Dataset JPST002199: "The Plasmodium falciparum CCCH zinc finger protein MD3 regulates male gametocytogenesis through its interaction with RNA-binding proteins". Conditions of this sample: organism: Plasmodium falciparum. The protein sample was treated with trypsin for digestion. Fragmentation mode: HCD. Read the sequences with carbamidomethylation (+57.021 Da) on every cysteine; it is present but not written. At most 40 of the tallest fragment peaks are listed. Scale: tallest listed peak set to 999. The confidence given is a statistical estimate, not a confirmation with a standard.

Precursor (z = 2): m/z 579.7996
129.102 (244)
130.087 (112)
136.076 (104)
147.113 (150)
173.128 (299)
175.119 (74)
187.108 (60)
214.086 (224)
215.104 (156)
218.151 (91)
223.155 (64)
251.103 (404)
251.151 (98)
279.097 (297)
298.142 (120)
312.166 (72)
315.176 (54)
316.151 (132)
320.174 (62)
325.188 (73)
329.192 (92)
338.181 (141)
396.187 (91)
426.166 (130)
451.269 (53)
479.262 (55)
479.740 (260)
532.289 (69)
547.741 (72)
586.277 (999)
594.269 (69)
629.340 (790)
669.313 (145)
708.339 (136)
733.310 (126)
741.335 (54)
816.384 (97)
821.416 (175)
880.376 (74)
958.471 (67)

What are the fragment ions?
129.102	y1-H2O
130.087	y1-NH3
147.113	y1
173.128	a2
218.151	y2
320.174	b3-H2O
338.181	b3
451.269	b4
479.262	y4
479.740	y8++
708.339	y6
821.416	y7
958.471	y8

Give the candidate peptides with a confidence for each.
SIHLNDNFAK 0.99
Likely also present: DYFM(+15.99)PCPGR, charge 2, m/z 579.74; its peaks: y1 175.119, b2 279.097, y3 329.192, b3 426.166, y5 586.277, y6 733.310, y7 880.376